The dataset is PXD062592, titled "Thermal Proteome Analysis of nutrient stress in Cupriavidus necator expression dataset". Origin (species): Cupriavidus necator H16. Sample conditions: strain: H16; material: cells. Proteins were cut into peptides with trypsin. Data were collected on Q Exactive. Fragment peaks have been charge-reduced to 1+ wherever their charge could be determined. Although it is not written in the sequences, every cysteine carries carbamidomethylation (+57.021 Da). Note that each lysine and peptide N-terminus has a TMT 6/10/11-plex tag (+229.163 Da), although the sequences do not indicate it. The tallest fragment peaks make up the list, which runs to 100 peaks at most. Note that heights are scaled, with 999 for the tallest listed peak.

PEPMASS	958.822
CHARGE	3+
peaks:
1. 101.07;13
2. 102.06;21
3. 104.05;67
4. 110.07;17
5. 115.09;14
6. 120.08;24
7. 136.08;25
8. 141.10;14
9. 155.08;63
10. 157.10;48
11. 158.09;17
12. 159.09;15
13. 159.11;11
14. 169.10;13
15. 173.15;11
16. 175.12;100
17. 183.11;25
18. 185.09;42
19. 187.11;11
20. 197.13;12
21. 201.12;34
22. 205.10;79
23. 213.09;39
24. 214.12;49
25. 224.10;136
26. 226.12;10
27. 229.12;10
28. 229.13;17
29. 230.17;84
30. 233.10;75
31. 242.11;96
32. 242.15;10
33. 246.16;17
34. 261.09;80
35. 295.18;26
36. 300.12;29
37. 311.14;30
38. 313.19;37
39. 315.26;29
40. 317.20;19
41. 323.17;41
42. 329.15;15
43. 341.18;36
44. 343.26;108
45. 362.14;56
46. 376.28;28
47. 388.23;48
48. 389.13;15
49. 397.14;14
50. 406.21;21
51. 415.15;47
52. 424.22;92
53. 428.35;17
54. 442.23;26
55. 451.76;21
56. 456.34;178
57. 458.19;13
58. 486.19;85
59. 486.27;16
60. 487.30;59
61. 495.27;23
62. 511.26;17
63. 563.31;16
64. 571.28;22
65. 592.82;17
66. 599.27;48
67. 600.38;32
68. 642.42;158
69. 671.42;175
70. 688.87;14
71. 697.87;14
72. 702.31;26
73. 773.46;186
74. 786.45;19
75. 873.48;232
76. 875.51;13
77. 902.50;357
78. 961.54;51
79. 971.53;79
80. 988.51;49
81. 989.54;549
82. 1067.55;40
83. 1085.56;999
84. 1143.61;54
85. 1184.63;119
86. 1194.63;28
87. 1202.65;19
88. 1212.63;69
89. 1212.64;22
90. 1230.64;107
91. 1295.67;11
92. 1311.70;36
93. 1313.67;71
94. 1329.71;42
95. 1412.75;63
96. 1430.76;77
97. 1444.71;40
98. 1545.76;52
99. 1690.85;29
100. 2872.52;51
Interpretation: LIWMESPGSVTMEVPDSDAIVAAAR
Estimated probability: 99%
Backbone bonds with an ion: 23 of 24
Species: Cupriavidus necator
Neutral mass: 2873.444 Da
Stretches of unproven order: P7-G8
Marked peaks:
ion	m/z
imm. E	102.06
imm. M	104.05
PG internal	155.08
SP-28 internal	157.10
y1-17	158.09
imm. W	159.09
SV-28 internal	159.11
SV-18 internal	169.10
y1	175.12
VT-18 internal	183.11
SP internal	185.09
SV internal	187.11
VP internal	197.13
VT internal	201.12
TM-28 internal	205.10
PD internal	213.09
AAA internal	214.12
SPG-18 internal	224.10
EV internal	229.12
y2-17	229.13
tag ion	230.17
TM internal	233.10
SPG internal	242.11
VAA internal	242.15
y2	246.16
ME internal	261.09
PDS internal	300.12
VAAA internal	313.19
a1	315.26
y3	317.20
SPGS internal	329.15
PGSV internal	341.18
b1	343.26
TME internal	362.14
y4	388.23
DSDA internal	389.13
PDSD internal	415.15
a2	428.35
PGSVT internal	442.23
b2	456.34
PDSDA internal	486.19
y5	487.30
y12^2	592.82
PDSDAI internal	599.27
y6	600.38
b3	642.42
y7	671.42
b4	773.46
y8	786.45
y9	873.48
b5	902.50
a6	961.54
b6-18	971.53
y10	988.51
b6	989.54
y11-18	1067.55
y11	1085.56
b8	1143.61
y12	1184.63
a9	1202.65
b9-18	1212.63
b9	1230.64
y13-18	1295.67
b10-18	1311.70
y13	1313.67
b10	1329.71
b11-18	1412.75
b11	1430.76
y14	1444.71
y15	1545.76
b13	1690.85